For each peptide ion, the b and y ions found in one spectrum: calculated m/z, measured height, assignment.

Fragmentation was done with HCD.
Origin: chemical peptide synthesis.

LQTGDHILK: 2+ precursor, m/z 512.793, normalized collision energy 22
783.44,1.00 "y7";242.15,0.57 "b2";682.39,0.15 "y6";456.25,0.13 "y8(2+)";878.47,0.08 "b8";147.11,0.07 "y1";343.20,0.06 "b3";260.20,0.05 "y2";510.34,0.05 "y4";911.49,0.03 "y8";
392.22,0.02 "y7(2+)";373.28,0.01 "y3";515.25,0.01 "b5"

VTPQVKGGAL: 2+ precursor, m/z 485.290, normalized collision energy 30
385.23,1.00 "y8(2+)";769.46,0.16 "y8";544.35,0.10 "y6";201.12,0.09 "b2";445.28,0.05 "y5";672.40,0.05 "y7";435.76,0.04 "y9(2+)";132.10,0.03 "y1"

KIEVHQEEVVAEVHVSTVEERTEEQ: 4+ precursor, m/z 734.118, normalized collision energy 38
1207.54,1.00 "y10";497.25,0.51 "b8(2+)";546.79,0.47 "b9(2+)";1306.61,0.43 "y11";607.36,0.39 "b5";147.08,0.36 "y1";791.35,0.30 "y6";432.73,0.23 "b7(2+)";920.40,0.23 "y7";596.32,0.22 "b10(2+)";
1120.51,0.20 "y9";722.34,0.18 "y12(2+)";1019.46,0.17 "y8";304.18,0.16 "b5(2+)";662.31,0.16 "y5";368.21,0.14 "b6(2+)";631.84,0.14 "b11(2+)";371.23,0.13 "b3";993.50,0.12 "b8";1092.57,0.12 "b9";
1443.67,0.12 "y12";696.36,0.11 "b12(2+)";470.30,0.10 "b4";864.46,0.06 "b7";242.19,0.05 "b2";735.41,0.05 "b6"

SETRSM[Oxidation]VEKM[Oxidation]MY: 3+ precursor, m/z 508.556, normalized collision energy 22
654.29,1.00 "y10(2+)";671.79,0.33 "b11(2+)";217.08,0.22 "b2";182.08,0.18 "y1";718.81,0.09 "y11(2+)";606.27,0.06 "b10(2+)";717.29,0.06 "y5";354.65,0.05 "b6(2+)";588.25,0.04 "y4";603.77,0.04 "y9(2+)";
708.30,0.04 "b6";816.36,0.04 "y6";313.12,0.02 "y2";404.19,0.02 "b7(2+)";468.71,0.02 "b8(2+)";532.76,0.02 "b9(2+)";936.41,0.02 "b8";1064.50,0.02 "b9";237.62,0.01 "b4(2+)";408.69,0.01 "y6(2+)";
474.23,0.01 "b4";807.37,0.01 "b7"

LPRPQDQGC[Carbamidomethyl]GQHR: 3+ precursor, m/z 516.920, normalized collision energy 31
718.33,1.00 "y12(2+)";714.31,0.34 "y6";497.26,0.29 "y4";707.38,0.25 "b6";657.29,0.20 "y5";669.81,0.13 "y11(2+)";175.12,0.11 "y1";312.18,0.10 "y2";357.66,0.09 "y6(2+)";418.22,0.08 "b7(2+)";
421.69,0.08 "y7(2+)";354.20,0.07 "b6(2+)";367.25,0.06 "b3";446.74,0.06 "b8(2+)";591.76,0.06 "y10(2+)";842.37,0.06 "y7";892.46,0.06 "b8";592.36,0.05 "b5";835.44,0.05 "b7";329.15,0.04 "y5(2+)";
440.24,0.04 "y3";526.75,0.03 "b9(2+)";249.13,0.02 "y4(2+)";296.68,0.02 "b5(2+)";687.82,0.02 "b12(2+)";957.40,0.02 "y8";156.59,0.01 "y2(2+)";211.14,0.01 "b2";1182.51,0.01 "y10";1237.57,0.01 "b11"